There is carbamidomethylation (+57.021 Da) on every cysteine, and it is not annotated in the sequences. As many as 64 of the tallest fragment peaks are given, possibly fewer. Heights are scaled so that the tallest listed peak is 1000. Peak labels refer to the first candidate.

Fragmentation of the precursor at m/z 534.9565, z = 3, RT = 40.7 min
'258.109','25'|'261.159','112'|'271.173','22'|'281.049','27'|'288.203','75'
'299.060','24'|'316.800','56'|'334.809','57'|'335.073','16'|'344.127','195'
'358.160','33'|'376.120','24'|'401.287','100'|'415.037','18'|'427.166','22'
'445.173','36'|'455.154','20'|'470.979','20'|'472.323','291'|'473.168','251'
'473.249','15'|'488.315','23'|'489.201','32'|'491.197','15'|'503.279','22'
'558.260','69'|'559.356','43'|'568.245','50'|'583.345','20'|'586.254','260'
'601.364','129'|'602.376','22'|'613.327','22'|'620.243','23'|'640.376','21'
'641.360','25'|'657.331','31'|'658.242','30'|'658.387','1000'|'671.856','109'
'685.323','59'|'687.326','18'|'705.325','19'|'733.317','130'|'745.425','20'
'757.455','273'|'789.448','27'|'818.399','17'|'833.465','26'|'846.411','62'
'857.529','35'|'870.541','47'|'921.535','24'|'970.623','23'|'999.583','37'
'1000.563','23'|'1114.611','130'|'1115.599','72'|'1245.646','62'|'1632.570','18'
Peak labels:
m/z 288.203: y2
m/z 401.287: y3
m/z 472.323: y4
m/z 601.364: y5
m/z 658.387: y6
m/z 757.455: y7
m/z 870.541: y8
m/z 999.583: y9
m/z 1114.611: y10
m/z 1245.646: y11
m/z 671.856: y12++
m/z 261.159: b2
m/z 733.317: b6
m/z 846.411: b7
m/z 271.173: y2-NH3
m/z 640.376: y6-H2O
m/z 641.360: y6-NH3
m/z 705.325: a6
m/z 258.109: GEA internal
m/z 344.127: PMD internal
m/z 358.160: DEL internal
m/z 473.168: PMDE internal
m/z 489.201: MDEL internal
m/z 586.254: PMDEL internal
m/z 685.323: PMDELV internal
Top candidate: FIPMDELVGEALLR
Probability correct: 99%
Modifications: none
Theoretical neutral mass: 1601.8487 Da
Precursor mass error: -0.7 ppm
Intensity explained: 78%
Bond coverage: 11 of 13
From protein: carbonic anhydrase (cynT, Q1D328)
Location: 205-218
Protein's organism: Myxococcus xanthus
Precursor neutral mass: 1601.848 Da
Order not shown by the fragments: F1-I2, L13-R14

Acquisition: Origin (species): Myxococcus xanthus DK 1622. Sample conditions: strain: DK1622 background; material: cells. The proteins had been digested by trypsin. Mass spectrometer Orbitrap Exploris 480, fragmentation HCD.